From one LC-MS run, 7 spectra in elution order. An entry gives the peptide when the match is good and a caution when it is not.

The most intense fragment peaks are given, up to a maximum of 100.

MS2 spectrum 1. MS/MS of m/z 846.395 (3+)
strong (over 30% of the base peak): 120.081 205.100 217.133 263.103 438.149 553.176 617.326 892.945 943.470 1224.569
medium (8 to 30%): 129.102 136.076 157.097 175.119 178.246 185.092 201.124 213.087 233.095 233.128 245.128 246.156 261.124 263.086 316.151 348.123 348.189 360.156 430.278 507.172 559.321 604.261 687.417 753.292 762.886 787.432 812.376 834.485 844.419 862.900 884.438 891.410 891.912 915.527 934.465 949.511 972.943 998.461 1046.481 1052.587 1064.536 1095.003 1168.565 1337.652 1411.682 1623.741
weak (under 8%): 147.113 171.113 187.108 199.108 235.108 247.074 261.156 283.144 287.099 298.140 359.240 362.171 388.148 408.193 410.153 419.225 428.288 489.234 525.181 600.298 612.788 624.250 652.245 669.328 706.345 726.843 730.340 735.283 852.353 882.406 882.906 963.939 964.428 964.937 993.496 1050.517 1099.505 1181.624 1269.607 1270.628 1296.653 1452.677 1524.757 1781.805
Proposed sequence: C[Pyro-carbamidomethyl]FFDVTPYIDDEHKGLPTASNK
Confidence: medium, 70%
Close rivals: anything else (very low, 30%)
Precursor neutral mass: 2536.163 Da
Peak assignments:
| m/z | ion |
|---|---|
| 120.08 | Imm-F |
| 129.10 | y1-H2O |
| 136.08 | Imm-Y |
| 147.11 | y1 |
| 171.11 | internal-GL |
| 199.11 | internal-TP |
| 201.12 | internal-VT |
| 233.13 | internal-PY-CO |
| 235.11 | internal-FD-CO |
| 261.12 | internal-PY |
| 261.16 | y2 |
| 263.09 | a2 |
| 263.10 | internal-FD |
| 298.14 | internal-DVT-H2O |
| 316.15 | internal-DVT |
| 348.19 | y3 |
| 362.17 | internal-FDV |
| 410.15 | a3 |
| 419.23 | y4 |
| 438.15 | b3 |
| 489.23 | internal-PYID |
| 525.18 | a4 |
| 553.18 | b4 |
| 600.30 | y6-NH3 |
| 604.26 | internal-PYIDD |
| 617.33 | y6 |
| 624.25 | a5 |
| 652.25 | b5 |
| 706.35 | y13++ |
| 735.28 | b6-H2O |
| 753.29 | b6 |
| 762.89 | y14++ |
| 787.43 | y8 |
| 844.42 | y15++ |
| 884.44 | y16-NH3++ |
| 892.95 | y16++ |
| 915.53 | y9 |
| 934.47 | y17-H2O++ |
| 943.47 | y17++ |
| 1050.52 | y19++ |
| 1052.59 | y10 |
| 1181.62 | y11 |
| 1296.65 | y12 |
| 1411.68 | y13 |
| 1524.76 | y14 |

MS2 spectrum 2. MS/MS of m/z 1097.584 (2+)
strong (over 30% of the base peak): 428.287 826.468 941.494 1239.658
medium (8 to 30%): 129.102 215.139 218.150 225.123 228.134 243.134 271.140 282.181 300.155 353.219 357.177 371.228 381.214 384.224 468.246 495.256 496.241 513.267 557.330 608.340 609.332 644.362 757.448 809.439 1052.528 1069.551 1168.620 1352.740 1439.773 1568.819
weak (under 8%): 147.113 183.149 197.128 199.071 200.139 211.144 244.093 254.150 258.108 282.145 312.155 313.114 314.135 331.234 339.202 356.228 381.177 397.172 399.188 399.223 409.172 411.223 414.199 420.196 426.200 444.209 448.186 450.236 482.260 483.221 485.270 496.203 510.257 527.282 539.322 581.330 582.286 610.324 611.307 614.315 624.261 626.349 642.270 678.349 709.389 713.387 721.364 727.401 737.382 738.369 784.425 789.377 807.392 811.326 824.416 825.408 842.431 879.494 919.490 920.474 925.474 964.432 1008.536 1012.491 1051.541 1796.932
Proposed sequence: EIGVNLESLAVQNC[Carbamidomethyl]IS[Dehydrated]GPLAK
Confidence: fairly high, 85%
Close rivals: anything else (very low, 15%)
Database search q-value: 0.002; Protein's organism: Prevotella intermedia; Precursor neutral mass: 2193.153 Da
Peak assignments:
| m/z | ion |
|---|---|
| 129.10 | y1-H2O |
| 147.11 | y1 |
| 183.15 | internal-PL-CO |
| 200.14 | y2-H2O |
| 211.14 | internal-PL |
| 215.14 | a2 |
| 218.15 | y2 |
| 225.12 | b2-H2O |
| 228.13 | internal-NL |
| 243.13 | b2 |
| 271.14 | internal-GVN |
| 282.15 | b3-H2O |
| 282.18 | internal-PLA |
| 300.16 | b3 |
| 331.23 | y3 |
| 339.20 | internal-GPLA |
| 357.18 | internal-NLE |
| 371.23 | a4 |
| 381.21 | b4-H2O |
| 384.22 | internal-IGVN |
| 399.22 | b4 |
| 428.29 | y4 |
| 444.21 | internal-NLES |
| 485.27 | a5 |
| 495.26 | b5-H2O |
| 496.24 | b5-NH3 |
| 513.27 | b5 |
| 608.34 | b6-H2O |
| 609.33 | b6-NH3 |
| 626.35 | b6 |
| 737.38 | b7-H2O |
| 738.37 | b7-NH3 |
| 809.44 | y8-H2O |
| 824.42 | b8-H2O |
| 825.41 | b8-NH3 |
| 842.43 | b8 |
| 941.49 | y9 |
| 1008.54 | b10-H2O |
| 1051.54 | y10-H2O |
| 1052.53 | y10-NH3 |
| 1069.55 | y10 |
| 1168.62 | y11 |
| 1239.66 | y12 |
| 1352.74 | y13 |
| 1439.77 | y14 |
| 1568.82 | y15 |

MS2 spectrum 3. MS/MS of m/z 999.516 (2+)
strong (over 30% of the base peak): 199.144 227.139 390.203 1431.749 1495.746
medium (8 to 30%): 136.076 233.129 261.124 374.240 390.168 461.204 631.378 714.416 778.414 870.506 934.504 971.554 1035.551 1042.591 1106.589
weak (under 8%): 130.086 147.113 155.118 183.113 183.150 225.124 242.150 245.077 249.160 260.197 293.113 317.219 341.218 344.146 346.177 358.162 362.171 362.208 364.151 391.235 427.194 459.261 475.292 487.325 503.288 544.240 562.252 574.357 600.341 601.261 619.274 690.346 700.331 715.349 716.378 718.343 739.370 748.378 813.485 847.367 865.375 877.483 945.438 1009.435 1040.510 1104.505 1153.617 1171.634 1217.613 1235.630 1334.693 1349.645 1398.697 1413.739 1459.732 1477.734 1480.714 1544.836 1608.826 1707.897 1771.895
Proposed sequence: [Delta:H(2)C(2)]-TVYLPYEATGVM[Oxidation]GSIGGIK
Confidence: fairly high, 85%
Close rivals: anything else (very low, 15%)
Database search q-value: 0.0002; Precursor neutral mass: 1997.017 Da
Peak assignments:
| m/z | ion |
|---|---|
| 130.09 | y1-NH3 |
| 136.08 | Imm-Y |
| 147.11 | y1 |
| 199.14 | a2 |
| 227.14 | b2 |
| 233.13 | internal-PY-CO |
| 260.20 | y2 |
| 261.12 | internal-PY |
| 293.11 | internal-YE |
| 317.22 | y3 |
| 341.22 | internal-IGGI |
| 362.21 | a3 |
| 364.15 | internal-YEA |
| 374.24 | y4 |
| 390.17 | internal-PYE |
| 390.20 | b3 |
| 461.20 | internal-PYEA |
| 475.29 | a4 |
| 487.33 | y5 |
| 503.29 | b4 |
| 562.25 | internal-PYEAT |
| 574.36 | y6 |
| 600.34 | b5 |
| 619.27 | internal-PYEATG |
| 631.38 | y7 |
| 714.42 | y8-CH4SO |
| 716.38 | y15-CH4SO++ |
| 739.37 | y15-H2O++ |
| 748.38 | y15++ |
| 778.41 | y8 |
| 813.49 | y9-CH4SO |
| 870.51 | y10-CH4SO |
| 877.48 | y9 |
| 934.50 | y10 |
| 971.55 | y11-CH4SO |
| 1035.55 | y11 |
| 1042.59 | y12-CH4SO |
| 1106.59 | y12 |
| 1171.63 | y13-CH4SO |
| 1217.61 | y13-H2O |
| 1235.63 | y13 |
| 1334.69 | y14-CH4SO |
| 1349.65 | b12-H2O |
| 1398.70 | y14 |
| 1431.75 | y15-CH4SO |
| 1477.73 | y15-H2O |
| 1495.75 | y15 |
| 1544.84 | y16-CH4SO |
| 1608.83 | y16 |
| 1707.90 | y17-CH4SO |
| 1771.90 | y17 |

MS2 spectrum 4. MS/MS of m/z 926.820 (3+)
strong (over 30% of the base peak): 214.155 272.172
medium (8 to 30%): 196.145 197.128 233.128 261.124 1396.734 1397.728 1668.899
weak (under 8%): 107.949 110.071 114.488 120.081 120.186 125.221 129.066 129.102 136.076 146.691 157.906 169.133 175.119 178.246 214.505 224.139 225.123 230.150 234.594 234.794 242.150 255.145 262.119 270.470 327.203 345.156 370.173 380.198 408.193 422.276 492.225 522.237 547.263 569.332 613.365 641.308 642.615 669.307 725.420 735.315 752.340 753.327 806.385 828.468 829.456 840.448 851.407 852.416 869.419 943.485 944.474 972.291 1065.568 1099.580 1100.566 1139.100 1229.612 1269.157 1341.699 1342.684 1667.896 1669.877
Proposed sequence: QIPYFNFTVPTKLEGVDTN[Deamidated]ILDPR
Confidence: medium, 80%
Close rivals: QIPYFN[Deamidated]FTVPTKLEGVDTNILDPR (very low, 5%)
Protein's organism: Prevotella intermedia; Precursor neutral mass: 2777.438 Da
Peak assignments, assuming the first:
| m/z | ion |
|---|---|
| 120.08 | Imm-F |
| 136.08 | Imm-Y |
| 169.13 | internal-VP-CO |
| 175.12 | y1 |
| 197.13 | internal-VP |
| 214.16 | a2 |
| 224.14 | b2-H2O |
| 225.12 | b2-NH3 |
| 230.15 | internal-TK |
| 233.13 | internal-PY-CO |
| 242.15 | b2 |
| 255.15 | y2-NH3 |
| 261.12 | internal-PY |
| 262.12 | internal-FN |
| 272.17 | y2 |
| 327.20 | internal-PTK |
| 370.17 | y3-NH3 |
| 408.19 | internal-PYF |
| 522.24 | internal-PYFN |
| 569.33 | internal-PTKLE |
| 613.37 | y5 |
| 669.31 | internal-PYFNF |
| 829.46 | y7 |
| 944.47 | y8 |
| 1065.57 | y19++ |
| 1100.57 | y10 |
| 1139.10 | y20++ |
| 1229.61 | y11 |
| 1269.16 | y22++ |
| 1342.68 | y12 |
| 1668.90 | y15 |

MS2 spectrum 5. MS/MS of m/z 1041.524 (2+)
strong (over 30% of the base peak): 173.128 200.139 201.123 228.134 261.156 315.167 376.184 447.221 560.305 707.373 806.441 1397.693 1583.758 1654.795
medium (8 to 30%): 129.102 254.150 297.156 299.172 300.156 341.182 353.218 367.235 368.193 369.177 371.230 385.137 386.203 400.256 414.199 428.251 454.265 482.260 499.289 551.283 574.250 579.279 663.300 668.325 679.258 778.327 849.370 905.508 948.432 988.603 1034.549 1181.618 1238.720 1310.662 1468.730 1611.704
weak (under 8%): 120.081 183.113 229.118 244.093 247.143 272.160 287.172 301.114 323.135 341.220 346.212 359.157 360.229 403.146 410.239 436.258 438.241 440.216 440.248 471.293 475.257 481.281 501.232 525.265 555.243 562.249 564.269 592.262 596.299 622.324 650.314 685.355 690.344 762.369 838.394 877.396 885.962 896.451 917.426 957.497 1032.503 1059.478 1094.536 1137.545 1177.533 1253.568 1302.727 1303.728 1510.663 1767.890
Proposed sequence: SLNLADASEFEVVFLADNK
Confidence: high, 99%
Close rivals: -
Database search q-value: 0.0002; Precursor neutral mass: 2081.033 Da
Peak assignments:
| m/z | ion |
|---|---|
| 120.08 | Imm-F |
| 129.10 | y1-H2O |
| 173.13 | a2 |
| 183.11 | b2-H2O |
| 200.14 | internal-LN-CO |
| 201.12 | b2 |
| 228.13 | internal-LN |
| 229.12 | internal-EV |
| 247.14 | internal-VF |
| 261.16 | y2 |
| 287.17 | a3 |
| 297.16 | b3-H2O |
| 299.17 | internal-NLA |
| 300.16 | internal-LAD |
| 301.11 | internal-ADN |
| 315.17 | b3 |
| 341.22 | internal-LNL |
| 346.21 | internal-VVF |
| 359.16 | y3-NH3 |
| 360.23 | internal-VFL |
| 376.18 | y3 |
| 400.26 | a4 |
| 403.15 | internal-DASE |
| 410.24 | b4-H2O |
| 414.20 | internal-NLAD |
| 428.25 | b4 |
| 447.22 | y4 |
| 471.29 | a5 |
| 475.26 | internal-FEVV |
| 481.28 | b5-H2O |
| 482.26 | b5-NH3 |
| 499.29 | b5 |
| 560.31 | y5 |
| 596.30 | b6-H2O |
| 668.33 | b7-NH3 |
| 685.36 | b7 |
| 690.34 | y6-NH3 |
| 707.37 | y6 |
| 806.44 | y7 |
| 905.51 | y8 |
| 1034.55 | y9 |
| 1177.53 | b11 |
| 1181.62 | y10 |
| 1310.66 | y11 |
| 1397.69 | y12 |
| 1468.73 | y13 |
| 1583.76 | y14 |
| 1654.80 | y15 |
| 1767.89 | y16 |

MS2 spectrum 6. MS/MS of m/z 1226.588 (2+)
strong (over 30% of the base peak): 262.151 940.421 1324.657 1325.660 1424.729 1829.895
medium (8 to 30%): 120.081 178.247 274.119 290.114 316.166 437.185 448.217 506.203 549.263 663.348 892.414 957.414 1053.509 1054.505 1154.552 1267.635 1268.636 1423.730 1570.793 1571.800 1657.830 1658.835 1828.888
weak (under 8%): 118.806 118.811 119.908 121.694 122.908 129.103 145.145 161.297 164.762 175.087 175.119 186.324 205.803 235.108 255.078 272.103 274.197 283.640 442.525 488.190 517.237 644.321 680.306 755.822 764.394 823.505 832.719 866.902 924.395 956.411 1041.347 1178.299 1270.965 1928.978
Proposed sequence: SWFSLGN[Deamidated]SFVGLTIPYMTADSR isolated at M+2
Confidence: fairly high, 90%
Close rivals: -
Precursor neutral mass: 2451.161 Da (M+2 peak)
Peak assignments:
| m/z | ion |
|---|---|
| 120.08 | Imm-F |
| 175.12 | y1 |
| 235.11 | internal-FS |
| 262.15 | y2 |
| 274.12 | b2 |
| 448.22 | y4 |
| 549.26 | y5 |
| 680.31 | y6 |
| 940.42 | y8 |
| 1053.51 | y9 |
| 1054.51 | y9 13C |
| 1154.55 | y10 |
| 1267.64 | y11 |
| 1268.64 | y11 13C |
| 1324.66 | y12 |
| 1325.66 | y12 13C |
| 1423.73 | y13 |
| 1424.73 | y13 13C |
| 1570.79 | y14 |
| 1571.80 | y14 13C |
| 1657.83 | y15 |
| 1658.84 | y15 13C |

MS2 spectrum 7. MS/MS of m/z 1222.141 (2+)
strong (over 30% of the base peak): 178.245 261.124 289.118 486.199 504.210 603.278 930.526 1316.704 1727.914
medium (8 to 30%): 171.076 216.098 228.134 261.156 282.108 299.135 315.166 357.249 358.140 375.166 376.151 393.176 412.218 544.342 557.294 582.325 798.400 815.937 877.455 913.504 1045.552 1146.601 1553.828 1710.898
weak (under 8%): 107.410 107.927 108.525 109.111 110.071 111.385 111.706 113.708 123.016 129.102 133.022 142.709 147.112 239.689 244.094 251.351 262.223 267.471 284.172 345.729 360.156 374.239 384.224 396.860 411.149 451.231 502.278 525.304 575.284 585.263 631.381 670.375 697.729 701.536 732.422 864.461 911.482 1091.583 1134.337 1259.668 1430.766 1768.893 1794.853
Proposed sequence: [Delta:H(2)C(2)]-DFSQVIPSNIGLTDPTTSGLINK
Confidence: fairly high, 90%
Close rivals: -
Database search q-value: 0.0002; Precursor neutral mass: 2442.267 Da
Peak assignments:
| m/z | ion |
|---|---|
| 129.10 | y1-H2O |
| 147.11 | y1 |
| 216.10 | internal-SQ |
| 228.13 | internal-QV |
| 261.12 | a2 |
| 261.16 | y2 |
| 289.12 | b2 |
| 299.14 | internal-PSN |
| 315.17 | internal-SQV |
| 358.14 | b3-H2O |
| 374.24 | y3 |
| 376.15 | b3 |
| 412.22 | internal-IPSN |
| 486.20 | b4-H2O |
| 504.21 | b4 |
| 544.34 | y5 |
| 557.29 | internal-PTTSGL |
| 575.28 | a5 |
| 582.33 | internal-PSNIGL |
| 585.26 | b5-H2O |
| 603.28 | b5 |
| 631.38 | y6 |
| 732.42 | y7 |
| 815.94 | y16++ |
| 864.46 | y17++ |
| 913.50 | y9-NH3 |
| 930.53 | y9 |
| 1045.55 | y10 |
| 1146.60 | y11 |
| 1316.70 | y13 |
| 1710.90 | y17-NH3 |
| 1727.91 | y17 |

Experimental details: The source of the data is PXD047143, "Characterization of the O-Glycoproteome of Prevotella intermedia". The sample was obtained from Prevotella intermedia ATCC 25611 = DSM 20706. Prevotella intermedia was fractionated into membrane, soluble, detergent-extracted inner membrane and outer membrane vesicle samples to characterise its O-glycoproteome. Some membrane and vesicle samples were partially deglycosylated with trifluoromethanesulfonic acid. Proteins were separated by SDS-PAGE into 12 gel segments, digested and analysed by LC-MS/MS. Sample details: strain: ATCC 25611. Digestion of the proteins employed trypsin. Measured on Orbitrap Fusion Lumos.